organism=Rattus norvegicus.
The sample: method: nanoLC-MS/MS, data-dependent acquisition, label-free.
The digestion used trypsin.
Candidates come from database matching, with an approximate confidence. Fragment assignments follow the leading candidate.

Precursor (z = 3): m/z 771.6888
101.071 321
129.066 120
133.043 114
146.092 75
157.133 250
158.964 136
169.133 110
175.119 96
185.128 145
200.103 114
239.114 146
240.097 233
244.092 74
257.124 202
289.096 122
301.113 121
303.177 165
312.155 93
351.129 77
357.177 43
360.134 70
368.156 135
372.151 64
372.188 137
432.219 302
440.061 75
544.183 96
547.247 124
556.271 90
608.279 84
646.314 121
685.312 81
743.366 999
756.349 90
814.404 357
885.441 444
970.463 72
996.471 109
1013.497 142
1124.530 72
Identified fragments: y1 +R = 175.119 | y3 +AG = 303.177 | y4 +E = 432.219 | y5 +D = 547.247 | y6 +V = 646.314 | y7 +P = 743.366 | y7²⁺ = 372.188 | y8 +A = 814.404 | y9 +A = 885.441 | y10 +Q = 1013.497 | b2 +AL = 185.128 | b4 +GD = 357.177 | b6 +QA = 556.271 | b7 +E = 685.312 | b8 +A = 756.349 | y10-NH3 = 996.471 | y11-NH3 = 1124.530 | a2 = 157.133 | internal AG = 129.066 | internal QA = 200.103 | internal DQ = 244.092 | internal QQ = 257.124 | internal C(cam)Q = 289.096 | internal GDQ = 301.113 | internal PVD = 312.155 | internal AC(cam)Q = 360.134 | internal GDQA = 372.151 | immonium Q = 101.071 | immonium C(cam) = 133.043
Sequences that fit:
* ALGDQAEAC(cam)QQQQAAPVDEAGR	0.99
Mods: carbamidomethylation on C9 | Formula: C92H149N31O37S | Error: -0.2 ppm | Explained intensity: 81% | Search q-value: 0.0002 | Protein: Spectrin alpha chain, erythrocytic 1 (Spta1, D4A678)